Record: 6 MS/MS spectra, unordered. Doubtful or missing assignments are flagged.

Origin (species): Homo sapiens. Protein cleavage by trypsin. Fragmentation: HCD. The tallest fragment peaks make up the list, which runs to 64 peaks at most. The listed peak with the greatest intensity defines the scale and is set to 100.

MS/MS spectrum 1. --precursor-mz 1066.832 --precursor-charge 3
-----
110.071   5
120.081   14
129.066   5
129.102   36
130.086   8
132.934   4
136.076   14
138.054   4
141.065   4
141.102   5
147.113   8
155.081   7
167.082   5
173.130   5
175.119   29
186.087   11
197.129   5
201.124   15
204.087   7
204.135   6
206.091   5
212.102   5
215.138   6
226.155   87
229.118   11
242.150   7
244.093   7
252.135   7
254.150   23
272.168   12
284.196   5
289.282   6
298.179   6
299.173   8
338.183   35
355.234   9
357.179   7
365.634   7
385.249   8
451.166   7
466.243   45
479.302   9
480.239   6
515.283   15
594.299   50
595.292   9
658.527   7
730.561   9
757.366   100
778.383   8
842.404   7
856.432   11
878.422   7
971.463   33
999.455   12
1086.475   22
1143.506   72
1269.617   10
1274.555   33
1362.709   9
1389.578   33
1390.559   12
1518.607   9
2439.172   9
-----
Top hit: SDPKPGVMTQEVGQLLQDMGDDVYQQYR picked at isotope +1 (confidence 0.60); alternatively SDPKPGVMTQEVGQLLQ(deam)DMGDDVYQQYR (confidence 0.25); alternatively something else (confidence 0.15)
A deamidated peptide is hard to tell from a heavier isotope of the unmodified one.
Protein match: E3 ubiquitin-protein ligase HUWE1 (HUWE1, Q7Z6Z7)
Protein positions: 1965-1992
Taxon: Homo sapiens
Interpreted peaks under the best match:
mz,ion
175.12,y1
338.18,y2
466.24,y3
594.30,y4
757.37,y5
856.43,y6
971.46,y7
1086.48,y8
1143.51,y9
1274.56,y10
1389.58,y11
1269.62,b12
155.08,int PG
186.09,int GQ
201.12,int EV-CO
226.16,int PK
229.12,int EV
242.15,int QL
244.09,int QD
254.15,int PGV
299.17,int GQL
355.23,int QLL
357.18,int QEV
479.30,int PKPGV
136.08,Imm-Y

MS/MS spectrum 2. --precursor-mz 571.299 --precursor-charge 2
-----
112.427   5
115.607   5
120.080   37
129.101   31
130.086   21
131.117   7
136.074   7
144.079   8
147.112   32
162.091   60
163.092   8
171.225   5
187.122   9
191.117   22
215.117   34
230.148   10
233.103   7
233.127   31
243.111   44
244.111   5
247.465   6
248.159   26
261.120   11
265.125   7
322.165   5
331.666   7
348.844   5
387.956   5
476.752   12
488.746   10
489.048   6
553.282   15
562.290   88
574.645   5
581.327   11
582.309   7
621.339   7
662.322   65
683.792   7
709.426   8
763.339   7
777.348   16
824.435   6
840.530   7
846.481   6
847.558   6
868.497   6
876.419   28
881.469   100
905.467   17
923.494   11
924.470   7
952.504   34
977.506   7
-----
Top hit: (ac)-FAGDKGYLTK (confidence 0.99)
Protein match: Protein S100-A10 (S100A10, P60903)
Protein positions: 19-28
Taxon: Homo sapiens
Interpreted peaks:
mz,ion
147.11,y1
248.16,y2
581.33,y5
709.43,y6
824.44,y7
881.47,y8
952.50,y9
476.75,y9++
261.12,b2
129.10,y1-H2O
130.09,y1-NH3
230.15,y2-H2O
243.11,b2-H2O
763.34,b7-H2O
876.42,b8-H2O
162.09,a1
233.13,a2
562.29,precursor-H2O++
120.08,Imm-F
136.07,Imm-Y
163.09,a1 13C

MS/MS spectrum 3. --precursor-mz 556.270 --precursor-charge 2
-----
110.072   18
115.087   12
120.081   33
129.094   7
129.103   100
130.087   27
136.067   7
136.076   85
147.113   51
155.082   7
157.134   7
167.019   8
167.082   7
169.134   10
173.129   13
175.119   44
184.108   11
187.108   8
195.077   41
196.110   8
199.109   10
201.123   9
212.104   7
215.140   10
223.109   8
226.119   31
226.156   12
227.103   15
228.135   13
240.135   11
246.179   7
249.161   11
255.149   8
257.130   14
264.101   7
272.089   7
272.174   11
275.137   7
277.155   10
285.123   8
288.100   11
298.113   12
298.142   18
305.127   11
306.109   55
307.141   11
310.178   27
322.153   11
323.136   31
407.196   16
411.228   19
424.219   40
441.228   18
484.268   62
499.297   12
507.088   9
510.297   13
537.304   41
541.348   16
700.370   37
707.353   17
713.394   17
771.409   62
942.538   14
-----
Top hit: NPQ(deam)AYLNYK (confidence 0.45); alternatively NPQAYLNYK picked at isotope +1 (confidence 0.40); alternatively something else (confidence 0.15)
A deamidated peptide is hard to tell from a heavier isotope of the unmodified one.
Protein match: General transcription factor 3C polypeptide 1 (GTF3C1, Q12789)
Protein positions: 1326-1334
Taxon: Homo sapiens
Interpreted peaks under the best match:
mz,ion
147.11,y1
310.18,y2
424.22,y3
537.30,y4
700.37,y5
771.41,y6
212.10,b2
129.10,y1-H2O
130.09,y1-NH3
407.20,y3-NH3
195.08,b2-NH3
323.14,b3-H2O
184.11,a2
298.14,int PQ(deam)A
136.08,Imm-Y

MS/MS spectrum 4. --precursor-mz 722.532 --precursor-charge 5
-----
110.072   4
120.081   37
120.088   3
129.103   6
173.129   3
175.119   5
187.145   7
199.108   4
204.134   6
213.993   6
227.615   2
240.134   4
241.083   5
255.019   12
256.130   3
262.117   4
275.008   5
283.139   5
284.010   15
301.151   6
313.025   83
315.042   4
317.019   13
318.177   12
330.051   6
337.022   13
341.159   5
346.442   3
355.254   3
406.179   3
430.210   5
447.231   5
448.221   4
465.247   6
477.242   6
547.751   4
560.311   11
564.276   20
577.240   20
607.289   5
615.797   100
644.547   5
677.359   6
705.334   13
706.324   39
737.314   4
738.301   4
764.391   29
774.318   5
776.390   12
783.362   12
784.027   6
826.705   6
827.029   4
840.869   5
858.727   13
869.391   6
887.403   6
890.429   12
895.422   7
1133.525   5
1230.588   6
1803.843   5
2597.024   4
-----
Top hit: EKEEEELFPESERPEMLSEQEHMSISGSSAR picked at isotope +1 (confidence 0.90)
Protein match: Poly(U)-binding-splicing factor PUF60 (PUF60, Q9UHX1)
Protein positions: 418-448
Taxon: Homo sapiens
Interpreted peaks:
mz,ion
175.12,y1
477.24,y5
564.28,y6
677.36,y7
764.39,y8
448.22,y9++
783.36,y21+++
858.73,y23+++
774.32,b6
887.40,b7
240.13,b2-H2O
869.39,b7-H2O
110.07,Imm-H
120.08,Imm-F

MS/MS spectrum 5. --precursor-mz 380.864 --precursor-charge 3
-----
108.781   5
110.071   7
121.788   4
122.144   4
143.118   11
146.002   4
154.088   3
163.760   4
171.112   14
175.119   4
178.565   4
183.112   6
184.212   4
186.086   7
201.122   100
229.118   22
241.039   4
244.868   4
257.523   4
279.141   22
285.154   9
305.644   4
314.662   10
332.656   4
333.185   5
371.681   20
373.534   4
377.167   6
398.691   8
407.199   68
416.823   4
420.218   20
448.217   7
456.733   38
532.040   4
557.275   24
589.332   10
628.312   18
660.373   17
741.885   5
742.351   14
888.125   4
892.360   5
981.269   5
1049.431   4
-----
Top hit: N(deam)LVANAHSSAR (confidence 0.99)
Protein match: Perilipin-4 (PLIN4, Q96Q06)
Protein positions: 34-44
Taxon: Homo sapiens
Interpreted peaks:
mz,ion
175.12,y1
333.19,y3
420.22,y4
557.28,y5
279.14,y5++
628.31,y6
314.66,y6++
742.35,y7
371.68,y7++
407.20,y8++
456.73,y9++
229.12,b2
448.22,b9++
398.69,y8-NH3++
201.12,a2
143.12,int VA-CO
171.11,int VA
186.09,int AN
285.15,int VAN
110.07,Imm-H

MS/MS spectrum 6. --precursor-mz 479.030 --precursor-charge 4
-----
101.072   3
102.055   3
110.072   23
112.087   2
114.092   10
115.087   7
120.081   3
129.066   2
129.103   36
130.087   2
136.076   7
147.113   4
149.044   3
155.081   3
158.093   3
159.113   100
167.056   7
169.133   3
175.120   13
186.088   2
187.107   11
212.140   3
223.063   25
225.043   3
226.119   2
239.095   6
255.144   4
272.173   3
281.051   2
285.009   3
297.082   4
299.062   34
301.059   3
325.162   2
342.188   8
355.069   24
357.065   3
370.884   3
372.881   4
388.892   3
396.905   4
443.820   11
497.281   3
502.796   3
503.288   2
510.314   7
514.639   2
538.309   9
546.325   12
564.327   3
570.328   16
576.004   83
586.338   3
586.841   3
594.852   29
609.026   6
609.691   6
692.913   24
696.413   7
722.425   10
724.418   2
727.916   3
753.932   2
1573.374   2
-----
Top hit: SVGQRPVPGVGRPKPQPR picked at isotope +1 (confidence 0.90)
Protein match: Unconventional myosin-If (MYO1F, O00160)
Protein positions: 1023-1040
Taxon: Homo sapiens
Interpreted peaks:
mz,ion
175.12,y1
272.17,y2
497.28,y4
722.43,y6
546.33,y10++
594.85,y11++
396.91,y11+++
692.91,y13++
576.00,y16+++
609.03,y17+++
187.11,b2
724.42,b7
158.09,y1-NH3
255.14,y2-NH3
586.34,y11-NH3++
226.12,b3-H2O
586.84,b12-H2O++
159.11,a2
696.41,a7
155.08,int PG
186.09,int GQ
342.19,int GQR
564.33,int PGVGRP
101.07,Imm-Q
112.09,Imm-R-NH3